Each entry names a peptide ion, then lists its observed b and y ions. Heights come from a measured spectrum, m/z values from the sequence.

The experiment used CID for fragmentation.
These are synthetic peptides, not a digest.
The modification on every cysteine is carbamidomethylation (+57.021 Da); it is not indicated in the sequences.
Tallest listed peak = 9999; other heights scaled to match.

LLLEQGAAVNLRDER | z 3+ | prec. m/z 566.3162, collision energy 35
-----
mass = 175.119 i = 58 ion = y1;
mass = 210.098 i = 2 ion = y3^2+;
mass = 227.175 i = 1350 ion = b2;
mass = 288.148 i = 13 ion = y4^2+;
mass = 304.162 i = 1003 ion = y2;
mass = 340.259 i = 362 ion = b3;
mass = 344.690 i = 10 ion = y5^2+;
mass = 401.712 i = 146 ion = y6^2+;
mass = 419.188 i = 14 ion = y3;
mass = 451.246 i = 271 ion = y7^2+;
mass = 469.302 i = 415 ion = b4;
mass = 486.765 i = 417 ion = y8^2+;
mass = 522.283 i = 399 ion = y9^2+;
mass = 550.794 i = 1780 ion = y10^2+;
mass = 575.290 i = 11 ion = y4;
mass = 597.361 i = 376 ion = b5;
mass = 614.823 i = 2203 ion = y11^2+;
mass = 639.880 i = 29 ion = b12^2+;
mass = 654.382 i = 53 ion = b6;
mass = 679.345 i = 2846 ion = y12^2+;
mass = 697.394 i = 1257 ion = b13^2+;
mass = 725.419 i = 66 ion = b7;
mass = 735.887 i = 9999 ion = y13^2+;
mass = 761.915 i = 28 ion = b14^2+;
mass = 792.429 i = 896 ion = y14^2+;
mass = 796.456 i = 53 ion = b8;
mass = 802.417 i = 3 ion = y6;
mass = 895.525 i = 69 ion = b9;
mass = 901.485 i = 5 ion = y7;
mass = 972.522 i = 3 ion = y8;
mass = 1009.568 i = 5 ion = b10;
mass = 1043.559 i = 1 ion = y9;
mass = 1122.652 i = 7 ion = b11
-----

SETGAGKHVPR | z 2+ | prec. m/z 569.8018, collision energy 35
-----
mass = 175.119 i = 437 ion = y1;
mass = 217.082 i = 317 ion = b2;
mass = 272.172 i = 2678 ion = y2;
mass = 316.156 i = 33 ion = b7^2+;
mass = 318.130 i = 195 ion = b3;
mass = 347.211 i = 252 ion = y6^2+;
mass = 371.240 i = 1769 ion = y3;
mass = 375.151 i = 116 ion = b4;
mass = 382.730 i = 456 ion = y7^2+;
mass = 384.685 i = 25 ion = b8^2+;
mass = 411.241 i = 1708 ion = y8^2+;
mass = 434.220 i = 74 ion = b9^2+;
mass = 446.188 i = 1086 ion = b5;
mass = 461.764 i = 9999 ion = y9^2+;
mass = 482.746 i = 133 ion = b10^2+;
mass = 503.210 i = 616 ion = b6;
mass = 508.299 i = 5126 ion = y4;
mass = 526.286 i = 428 ion = y10^2+;
mass = 631.305 i = 579 ion = b7;
mass = 636.394 i = 1832 ion = y5;
mass = 693.415 i = 2949 ion = y6;
mass = 764.453 i = 696 ion = y7;
mass = 768.363 i = 133 ion = b8;
mass = 821.474 i = 1272 ion = y8;
mass = 867.432 i = 3181 ion = b9;
mass = 922.522 i = 1120 ion = y9;
mass = 964.485 i = 464 ion = b10
-----

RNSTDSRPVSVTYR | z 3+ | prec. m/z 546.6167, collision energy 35
-----
mass = 175.119 i = 115 ion = y1;
mass = 179.595 i = 3 ion = b3^2+;
mass = 220.119 i = 4 ion = y3^2+;
mass = 230.119 i = 10 ion = b4^2+;
mass = 271.151 i = 29 ion = b2;
mass = 287.633 i = 6 ion = b5^2+;
mass = 313.169 i = 16 ion = y5^2+;
mass = 331.149 i = 12 ion = b6^2+;
mass = 338.182 i = 47 ion = y2;
mass = 358.183 i = 49 ion = b3;
mass = 362.703 i = 15 ion = y6^2+;
mass = 409.199 i = 775 ion = b7^2+;
mass = 411.229 i = 178 ion = y7^2+;
mass = 439.230 i = 97 ion = y3;
mass = 459.231 i = 97 ion = b4;
mass = 489.280 i = 87 ion = y8^2+;
mass = 507.260 i = 22 ion = b9^2+;
mass = 532.796 i = 595 ion = y9^2+;
mass = 538.298 i = 332 ion = y4;
mass = 550.776 i = 23 ion = b10^2+;
mass = 574.258 i = 9999 ion = b5;
mass = 590.309 i = 39 ion = y10^2+;
mass = 600.310 i = 104 ion = b11^2+;
mass = 625.330 i = 322 ion = y5;
mass = 640.833 i = 41 ion = y11^2+;
mass = 650.834 i = 228 ion = b12^2+;
mass = 661.290 i = 109 ion = b6;
mass = 684.349 i = 124 ion = y12^2+;
mass = 724.399 i = 96 ion = y6;
mass = 732.365 i = 514 ion = b13^2+;
mass = 741.371 i = 476 ion = y13^2+;
mass = 817.391 i = 49 ion = b7;
mass = 821.452 i = 1533 ion = y7;
mass = 914.444 i = 2 ion = b8;
mass = 977.553 i = 1 ion = y8;
mass = 1064.585 i = 8 ion = y9;
mass = 1100.544 i = 2 ion = b10;
mass = 1179.612 i = 1 ion = y10;
mass = 1300.660 i = 1 ion = b12
-----

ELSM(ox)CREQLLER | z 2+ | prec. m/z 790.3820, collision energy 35
-----
mass = 243.134 i = 161 ion = b2;
mass = 304.162 i = 327 ion = y2;
mass = 330.166 i = 71 ion = b3;
mass = 394.219 i = 67 ion = y6^2+;
mass = 397.170 i = 146 ion = b6^2+;
mass = 417.246 i = 561 ion = y3;
mass = 472.270 i = 268 ion = y7^2+;
mass = 525.721 i = 215 ion = b8^2+;
mass = 530.330 i = 967 ion = y4;
mass = 552.285 i = 745 ion = y8^2+;
mass = 582.263 i = 384 ion = b9^2+;
mass = 625.803 i = 304 ion = y9^2+;
mass = 637.232 i = 514 ion = b5;
mass = 638.805 i = 249 ion = b10^2+;
mass = 658.388 i = 2888 ion = y5;
mass = 669.319 i = 507 ion = y10^2+;
mass = 703.326 i = 471 ion = b11^2+;
mass = 725.861 i = 9999 ion = y11^2+;
mass = 922.376 i = 1594 ion = b7;
mass = 943.532 i = 99 ion = y7;
mass = 1050.434 i = 341 ion = b8;
mass = 1103.563 i = 15 ion = y8;
mass = 1163.518 i = 609 ion = b9;
mass = 1250.598 i = 119 ion = y9;
mass = 1276.602 i = 653 ion = b10;
mass = 1405.645 i = 2646 ion = b11;
mass = 1450.714 i = 23 ion = y11
-----

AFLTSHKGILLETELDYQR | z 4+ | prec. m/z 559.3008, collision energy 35
-----
mass = 175.119 i = 120 ion = y1;
mass = 219.113 i = 149 ion = b2;
mass = 233.624 i = 218 ion = y3^2+;
mass = 262.482 i = 10 ion = b7^3+;
mass = 281.489 i = 23 ion = b8^3+;
mass = 291.138 i = 478 ion = y4^2+;
mass = 303.178 i = 580 ion = y2;
mass = 319.184 i = 8 ion = b9^3+;
mass = 329.171 i = 7 ion = b6^2+;
mass = 332.197 i = 56 ion = b3;
mass = 347.680 i = 1794 ion = y5^2+;
mass = 356.878 i = 27 ion = b10^3+;
mass = 393.219 i = 41 ion = b7^2+;
mass = 394.573 i = 59 ion = b11^3+;
mass = 412.201 i = 123 ion = y6^2+;
mass = 421.730 i = 12 ion = b8^2+;
mass = 433.245 i = 35 ion = b4;
mass = 437.587 i = 189 ion = b12^3+;
mass = 462.725 i = 380 ion = y7^2+;
mass = 466.241 i = 1992 ion = y3;
mass = 471.270 i = 407 ion = b13^3+;
mass = 478.272 i = 15 ion = b9^2+;
mass = 520.277 i = 40 ion = b5;
mass = 526.623 i = 122 ion = y13^3+;
mass = 527.246 i = 145 ion = y8^2+;
mass = 534.814 i = 85 ion = b10^2+;
mass = 551.979 i = 118 ion = b15^3+;
mass = 572.309 i = 32 ion = y14^3+;
mass = 581.268 i = 3874 ion = y4;
mass = 590.321 i = 1909 ion = b16^3+;
mass = 591.356 i = 604 ion = b11^2+;
mass = 635.002 i = 56 ion = y16^3+;
mass = 640.330 i = 35 ion = y10^2+;
mass = 644.675 i = 21 ion = b17^3+;
mass = 655.877 i = 1407 ion = b12^2+;
mass = 657.336 i = 451 ion = b6;
mass = 672.697 i = 98 ion = y17^3+;
mass = 694.352 i = 1615 ion = y5;
mass = 706.401 i = 962 ion = b13^2+;
mass = 721.720 i = 266 ion = y18^3+;
mass = 725.383 i = 54 ion = y12^2+;
mass = 770.922 i = 9999 ion = b14^2+;
mass = 785.430 i = 6 ion = b7;
mass = 789.430 i = 17 ion = y13^2+;
mass = 823.394 i = 139 ion = y6;
mass = 827.464 i = 871 ion = b15^2+;
mass = 857.960 i = 14 ion = y14^2+;
mass = 884.978 i = 1026 ion = b16^2+;
mass = 901.476 i = 8 ion = y15^2+;
mass = 924.442 i = 49 ion = y7;
mass = 955.536 i = 3 ion = b9;
mass = 966.509 i = 44 ion = b17^2+;
mass = 1008.542 i = 5 ion = y17^2+;
mass = 1053.485 i = 6 ion = y8;
mass = 1068.620 i = 7 ion = b10;
mass = 1181.704 i = 3 ion = b11
-----

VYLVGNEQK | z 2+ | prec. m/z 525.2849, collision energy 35
-----
mass = 263.139 i = 5000 ion = b2;
mass = 275.171 i = 275 ion = y2;
mass = 288.143 i = 23 ion = y5^2+;
mass = 376.223 i = 4116 ion = b3;
mass = 394.219 i = 1332 ion = y7^2+;
mass = 404.214 i = 598 ion = y3;
mass = 475.292 i = 3471 ion = b4;
mass = 518.257 i = 568 ion = y4;
mass = 532.313 i = 51 ion = b5;
mass = 575.278 i = 7353 ion = y5;
mass = 646.356 i = 144 ion = b6;
mass = 674.347 i = 6288 ion = y6;
mass = 775.398 i = 241 ion = b7;
mass = 787.431 i = 9999 ion = y7;
mass = 903.457 i = 452 ion = b8;
mass = 950.494 i = 350 ion = y8
-----

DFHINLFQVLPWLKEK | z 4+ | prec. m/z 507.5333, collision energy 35
-----
mass = 147.113 i = 14 ion = y1;
mass = 173.116 i = 3 ion = y4^3+;
mass = 235.143 i = 66 ion = y5^3+;
mass = 257.126 i = 16 ion = b4^2+;
mass = 259.171 i = 34 ion = y4^2+;
mass = 263.103 i = 73 ion = b2;
mass = 276.155 i = 438 ion = y2;
mass = 305.188 i = 24 ion = y7^3+;
mass = 314.148 i = 24 ion = b5^2+;
mass = 338.211 i = 89 ion = y8^3+;
mass = 352.211 i = 29 ion = y5^2+;
mass = 370.690 i = 334 ion = b6^2+;
mass = 400.162 i = 66 ion = b3;
mass = 400.737 i = 1564 ion = y6^2+;
mass = 404.250 i = 60 ion = y3;
mass = 444.224 i = 2995 ion = b7^2+;
mass = 457.279 i = 1053 ion = y7^2+;
mass = 508.253 i = 14 ion = b8^2+;
mass = 513.246 i = 52 ion = b4;
mass = 517.334 i = 54 ion = y4;
mass = 543.324 i = 68 ion = y13^3+;
mass = 557.788 i = 522 ion = b9^2+;
mass = 570.842 i = 9999 ion = y9^2+;
mass = 589.010 i = 114 ion = y14^3+;
mass = 614.330 i = 72 ion = b10^2+;
mass = 627.289 i = 557 ion = b5;
mass = 627.673 i = 557 ion = b15^3+;
mass = 644.377 i = 947 ion = y10^2+;
mass = 662.856 i = 28 ion = b11^2+;
mass = 700.919 i = 42 ion = y11^2+;
mass = 703.414 i = 74 ion = y5;
mass = 740.373 i = 2734 ion = b6;
mass = 800.466 i = 758 ion = y6;
mass = 812.438 i = 7 ion = b13^2+;
mass = 814.482 i = 7 ion = y13^2+;
mass = 876.485 i = 5 ion = b14^2+;
mass = 887.441 i = 388 ion = b7;
mass = 913.551 i = 59 ion = y7;
mass = 1012.619 i = 6 ion = y8;
mass = 1015.500 i = 95 ion = b8;
mass = 1114.568 i = 3 ion = b9
-----

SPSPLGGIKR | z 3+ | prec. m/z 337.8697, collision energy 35
-----
mass = 152.111 i = 15 ion = y2^2+;
mass = 175.119 i = 446 ion = y1;
mass = 185.092 i = 3054 ion = b2;
mass = 237.163 i = 1405 ion = y4^2+;
mass = 265.674 i = 130 ion = y5^2+;
mass = 272.124 i = 195 ion = b3;
mass = 303.214 i = 268 ion = y2;
mass = 322.216 i = 406 ion = y6^2+;
mass = 370.742 i = 2590 ion = y7^2+;
mass = 414.259 i = 9999 ion = y8^2+;
mass = 416.298 i = 104 ion = y3;
mass = 419.245 i = 272 ion = b9^2+;
mass = 462.785 i = 1764 ion = y9^2+;
mass = 473.319 i = 3708 ion = y4;
mass = 482.261 i = 38 ion = b5;
mass = 530.341 i = 246 ion = y5;
mass = 539.282 i = 853 ion = b6;
mass = 596.304 i = 12 ion = b7;
mass = 643.425 i = 35 ion = y6;
mass = 740.478 i = 9 ion = y7
-----